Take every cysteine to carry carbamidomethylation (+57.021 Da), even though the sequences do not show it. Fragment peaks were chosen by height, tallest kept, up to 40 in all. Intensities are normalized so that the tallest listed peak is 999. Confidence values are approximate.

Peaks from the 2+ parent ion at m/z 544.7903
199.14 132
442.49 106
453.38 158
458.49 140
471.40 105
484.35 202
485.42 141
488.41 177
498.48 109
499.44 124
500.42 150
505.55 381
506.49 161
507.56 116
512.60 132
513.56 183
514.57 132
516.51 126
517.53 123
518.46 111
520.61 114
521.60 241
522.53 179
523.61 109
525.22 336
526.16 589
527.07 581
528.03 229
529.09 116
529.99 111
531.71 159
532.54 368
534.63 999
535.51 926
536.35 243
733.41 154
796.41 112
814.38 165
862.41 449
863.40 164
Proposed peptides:
- LLEDLDDKK, 98%
Modifications: none
Precursor error: -9.2 ppm
Explained intensity: 21%
Backbone bonds with an ion: 5 of 8
Observed mass: 1087.566 Da
Order not shown by the fragments: none
Assignments:
- y4, 505.55
- y6, 733.41
- y7, 862.41
- b4, 471.40
- b7, 814.38
- b4-H2O, 453.38
- b7-H2O, 796.41
- a2, 199.14
- y4 13C, 506.49
- y7 13C, 863.40

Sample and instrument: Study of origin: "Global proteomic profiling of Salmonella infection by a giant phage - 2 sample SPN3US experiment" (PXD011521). The protease here was trypsin. Which instrument? LTQ Orbitrap Velos. Low-resolution MS/MS; allow 0.5 m/z on fragment masses.